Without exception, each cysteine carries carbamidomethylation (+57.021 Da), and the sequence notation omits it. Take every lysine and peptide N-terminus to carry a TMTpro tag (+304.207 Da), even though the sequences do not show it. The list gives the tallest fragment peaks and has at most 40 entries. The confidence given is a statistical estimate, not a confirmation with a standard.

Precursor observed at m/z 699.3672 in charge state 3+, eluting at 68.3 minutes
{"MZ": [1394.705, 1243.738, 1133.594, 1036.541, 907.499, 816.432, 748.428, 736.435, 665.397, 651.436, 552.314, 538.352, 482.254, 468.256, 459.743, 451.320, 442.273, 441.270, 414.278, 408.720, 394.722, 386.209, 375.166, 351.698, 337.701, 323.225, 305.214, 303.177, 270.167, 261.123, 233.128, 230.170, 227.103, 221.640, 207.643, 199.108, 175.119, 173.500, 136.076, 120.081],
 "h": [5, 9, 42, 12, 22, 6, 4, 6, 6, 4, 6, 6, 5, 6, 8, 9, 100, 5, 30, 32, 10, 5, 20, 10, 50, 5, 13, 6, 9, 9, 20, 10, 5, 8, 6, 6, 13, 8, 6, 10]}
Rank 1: HPYNFPEGNALTYIR, confident
Modified residues: only the fixed ones; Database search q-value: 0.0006; Order not shown by the fragments: G8-N9, T12-I14
Assignments:
  120.081 immonium F
  136.076 immonium Y
  175.119 y_1
  199.108 internal PE-CO
  221.640 b_1++
  227.103 internal PE
  233.128 internal PY-CO
  261.123 internal PY
  270.167 b_2++
  305.214 whole tag
  351.698 b_3++
  375.166 internal PYN
  408.720 b_4++
  414.278 a_1
  442.273 b_1
  482.254 b_5++
  552.314 y_4
  665.397 y_5
  736.435 y_6
  816.432 b_4
  907.499 y_8
  1036.541 y_9
  1133.594 y_10
  1394.705 y_12

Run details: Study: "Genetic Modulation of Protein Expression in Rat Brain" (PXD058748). Organism of origin: Rattus norvegicus. Recorded for this sample: material: whole brain. Proteins were subjected to digestion with trypsin. Fragmentation: HCD; instrument: Orbitrap Fusion.